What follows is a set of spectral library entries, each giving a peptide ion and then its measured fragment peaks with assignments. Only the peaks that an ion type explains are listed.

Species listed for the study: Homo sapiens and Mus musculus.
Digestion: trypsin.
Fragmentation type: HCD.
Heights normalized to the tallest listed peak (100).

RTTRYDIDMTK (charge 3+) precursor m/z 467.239
511.2559 ... 100.0 <b8++>
129.1021 ... 27.3 <y1-H2O>
576.7784 ... 27.0 <b9++>
147.1125 ... 25.7 <y1>
130.0861 ... 24.4 <y1-NH3>
397.2021 ... 23.4 <b6++>
627.3005 ... 14.3 <b10++>
613.3021 ... 14.1 <y10-H2O++>
618.2985 ... 10.4 <b10-H2O++>
502.7446 ... 8.1 <b8-NH3++>
461.2347 ... 7.7 <precursor-H2O+++>
248.1594 ... 7.3 <y2>
461.5635 ... 7.3 <precursor-NH3+++>
379.2019 ... 6.8 <y3>
776.3699 ... 4.8 <b6-NH3>
562.7821 ... 4.5 <y9-H2O++>
136.0757 ... 3.9 <immonium Y>
453.7445 ... 3.7 <b7++>
388.6886 ... 3.4 <b6-NH3++>
230.1486 ... 2.9 <y2-H2O>
607.3093 ... 2.8 <y5>
258.1553 ... 2.7 <b2>
498.2815 ... 2.7 <b4-NH3>
502.2443 ... 2.3 <b8-H2O++>
1005.4782 ... 2.0 <b8-NH3 13C>
494.2258 ... 1.8 <y4>
1004.4681 ... 1.7 <b8-NH3>
Match confidence: 0.99

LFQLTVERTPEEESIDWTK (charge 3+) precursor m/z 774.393
910.4392 ... 100.0 <y15++>
966.9800 ... 79.7 <y16++>
120.0806 ... 64.0 <immonium F>
233.1645 ... 60.6 <a2>
1031.0118 ... 54.6 <y17++>
389.2180 ... 38.7 <b3>
1022.5001 ... 32.1 <y17-NH3++>
859.9142 ... 31.5 <y14++>
261.1592 ... 27.8 <b2>
434.2398 ... 22.2 <y3>
810.3813 ... 22.2 <y13++>
129.1020 ... 20.7 <y1-H2O>
147.1124 ... 20.3 <y1>
248.1605 ... 19.4 <y2>
159.0913 ... 18.5 <immonium W>
549.2679 ... 12.7 <y4>
1104.5549 ... 12.2 <y18++>
1233.5648 ... 12.0 <y10>
214.1547 ... 10.9 <int. QL-CO>
197.1287 ... 10.2 <int. LT-H2O>
745.8574 ... 10.2 <y12++>
749.3841 ... 9.8 <y6>
130.0859 ... 9.5 <y1-NH3>
957.9740 ... 8.9 <y16-H2O++>
242.1497 ... 8.5 <int. QL>
1007.4643 ... 7.9 <y8>
215.1382 ... 6.8 <int. LT>
878.4310 ... 6.0 <y7>
201.1233 ... 5.5 <int. TV>
173.1279 ... 5.5 <int. TV-CO>
Match confidence: 0.99